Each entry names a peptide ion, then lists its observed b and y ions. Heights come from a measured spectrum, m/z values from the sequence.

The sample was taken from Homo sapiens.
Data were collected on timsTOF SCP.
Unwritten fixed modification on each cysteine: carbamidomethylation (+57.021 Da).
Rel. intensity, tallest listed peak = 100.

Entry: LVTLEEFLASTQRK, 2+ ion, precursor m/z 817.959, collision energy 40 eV
303.214 32 y2+
314.207 100 b3+
427.292 61 b4+
431.272 79 y3+
532.320 87 y4+
556.334 38 b5+
619.352 42 y5+
685.377 42 b6+
690.389 58 y6+
803.473 40 y7+
832.445 50 b7+
950.542 73 y8+
1208.627 14 y10+
1321.711 49 y11+

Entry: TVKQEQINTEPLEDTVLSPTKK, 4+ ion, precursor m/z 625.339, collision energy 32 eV
275.208 68 y2+
376.255 40 y3+
437.274 47 y8++
457.277 34 b4+
471.256 80 b8++
473.308 47 y4+
521.780 45 b9++
559.309 48 y10++
560.340 71 y5+
586.301 53 b10++
586.320 6 b5+
615.851 59 y11++
664.377 100 y12++
673.424 52 y6+
714.378 53 b6+
728.898 55 y13++
772.493 82 y7+
779.422 39 y14++
827.462 32 b7+
836.444 39 y15++
873.540 12 y8+
892.986 52 y16++
941.505 20 b8+
988.567 36 y9+
1042.553 43 b9+
1117.610 28 y10+
1327.747 29 y12+

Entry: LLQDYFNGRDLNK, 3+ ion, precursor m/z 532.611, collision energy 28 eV
355.234 67 b3+
374.240 73 y3+
408.720 95 y7++
489.267 29 y4+
563.786 81 y9++
621.299 52 y10++
685.328 67 y11++
702.389 56 y6+
741.870 100 y12++
816.432 94 y7+
1241.591 54 y10+

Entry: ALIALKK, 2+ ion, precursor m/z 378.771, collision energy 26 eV
275.208 52 y2+
298.213 30 b3+
388.292 41 y3+
459.329 100 y4+
572.413 94 y5+
685.497 36 y6+

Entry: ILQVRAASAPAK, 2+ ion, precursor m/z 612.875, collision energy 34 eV
315.203 100 y3+
386.240 95 y4+
473.272 90 y5+
544.309 54 y6+
752.478 67 b7+
839.510 62 b8+
910.547 77 b9+
998.574 21 y10+

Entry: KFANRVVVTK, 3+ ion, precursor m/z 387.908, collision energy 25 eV
248.160 82 y2+
309.180 83 b5++
347.229 73 y3+
358.714 100 b6++
408.248 59 b7++
408.259 60 y7++
443.777 6 y8++
508.306 76 b9++
517.311 43 y9++
617.352 68 b5+

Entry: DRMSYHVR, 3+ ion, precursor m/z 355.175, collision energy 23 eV
272.135 53 b2+
274.187 100 y2+
287.658 50 y4++
331.174 55 y5++
403.176 28 b3+
411.246 77 y3+
490.208 70 b4+
653.271 40 b5+
661.342 43 y5+
792.382 34 y6+

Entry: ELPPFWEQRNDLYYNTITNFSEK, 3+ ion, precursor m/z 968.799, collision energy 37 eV
340.187 52 b3+
363.177 35 y6++
363.187 39 y3+
584.308 100 b5+
624.299 39 y5+
725.346 41 y6+
844.907 42 b13++
939.455 17 y15++
1053.521 37 y9+
1161.045 58 y18++
1216.584 36 y10+
1379.643 40 b22++

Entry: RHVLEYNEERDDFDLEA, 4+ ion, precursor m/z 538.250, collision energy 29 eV
253.664 100 b4++
635.362 32 b5+
778.858 91 b12++
798.426 30 b6+
909.906 41 b14++
966.448 6 b15++

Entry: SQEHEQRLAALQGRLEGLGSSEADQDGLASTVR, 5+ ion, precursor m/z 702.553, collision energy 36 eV
375.235 28 y3+
448.204 79 b7++
462.267 70 y4+
482.199 61 b4+
504.746 17 b8++
533.304 69 y5+
540.265 88 b9++
632.326 43 b11++
646.388 48 y6+
703.410 43 y7+
746.847 6 y15++
818.437 48 y8+
923.980 48 b16++
946.495 27 y9+
1081.059 65 b20++
1124.575 78 b21++
1132.559 32 y11+
1282.128 100 b24++

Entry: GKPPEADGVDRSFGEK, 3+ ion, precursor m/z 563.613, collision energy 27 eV
333.177 30 y3+
362.193 25 y6++
480.245 22 y4+
497.751 33 y9++
509.272 6 b5+
555.265 31 y10++
695.336 11 b7+
703.831 100 y13++
723.378 17 y6+
752.357 52 b8+
994.495 13 y9+
1180.559 8 y11+

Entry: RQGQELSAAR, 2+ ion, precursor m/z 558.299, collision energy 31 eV
404.225 76 y4+
517.309 92 y5+
599.290 72 b5+
646.352 59 y6+
712.374 76 b6+
799.406 35 b7+
831.432 70 y8+
870.443 100 b8+
959.490 59 y9+

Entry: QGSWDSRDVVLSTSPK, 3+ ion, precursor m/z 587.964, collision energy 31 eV
244.166 58 y2+
260.142 40 y5++
273.119 22 b3+
331.198 42 y3+
432.245 30 y4+
516.231 31 b9++
519.277 51 y5+
551.317 18 y10++
574.226 29 b5+
594.833 57 y11++
632.361 100 y6+
652.346 40 y12++
731.430 16 y7+
745.386 77 y13++
788.902 48 y14++
808.389 31 b15++
817.413 45 y15++
830.498 32 y8+
945.525 17 y9+
1031.454 27 b9+
1130.522 23 b10+